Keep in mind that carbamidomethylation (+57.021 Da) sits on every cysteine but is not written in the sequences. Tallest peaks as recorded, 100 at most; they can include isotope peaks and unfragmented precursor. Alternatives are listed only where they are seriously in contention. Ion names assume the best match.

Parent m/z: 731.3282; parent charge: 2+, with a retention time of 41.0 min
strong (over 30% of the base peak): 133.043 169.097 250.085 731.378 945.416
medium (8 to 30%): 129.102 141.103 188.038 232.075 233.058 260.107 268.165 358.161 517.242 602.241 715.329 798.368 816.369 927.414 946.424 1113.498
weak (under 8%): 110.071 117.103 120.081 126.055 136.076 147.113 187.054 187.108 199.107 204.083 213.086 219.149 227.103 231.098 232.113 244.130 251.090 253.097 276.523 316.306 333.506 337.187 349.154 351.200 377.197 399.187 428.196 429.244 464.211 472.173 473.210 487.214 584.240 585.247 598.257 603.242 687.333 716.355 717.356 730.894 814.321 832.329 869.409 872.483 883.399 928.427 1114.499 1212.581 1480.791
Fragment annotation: y2 +CA (250.085) | y3 +V (349.154) | y5 +PA (517.242) | b5 (487.214) | b6 +D (602.241) | b7 +I (715.329) | b7++ (358.161) | b8 +T (816.369) | b9 +E (945.416) | b9++ (473.210) | b11 +PA (1113.498) | b12 +V (1212.581) | y2-H2O (232.075) | b8-H2O (798.368) | b9-H2O (927.414) | b9-H2O++ (464.211) | a7 (687.333) | internal PA-CO (141.103) | internal PA (169.097) | internal EP-CO (199.107) | internal TE-H2O (213.086) | internal EP (227.103) | internal TE (231.098) | internal VC-CO (232.113) | internal DK (244.130) | internal VC (260.107) | internal PAV (268.165) | internal TEPA (399.187) | internal PAVC (428.196) | imm C(cam) (133.043) | y2 iso1 (251.090) | b6 iso1 (603.242) | b9 iso1 (946.424) | b11 iso1 (1114.499)
Assignment: AGDKDDITEPAVCA (high, 99%)
Modifications: only the fixed ones | Chemical formula: C59H96N16O25S | Precursor error: -2.4 ppm | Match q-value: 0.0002 | Protein: Junction plakoglobin (JUP, P14923) | Taxon: Homo sapiens | Termini: one end was not made by the enzyme

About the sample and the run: The material is from Homo sapiens. Conditions of this sample: material: urine; method: Orbitrap Exploris 480, FAIMS 3 compensation voltages, 180 min gradient. Proteins were proteolysed with trypsin. Ion dissociation was performed by HCD.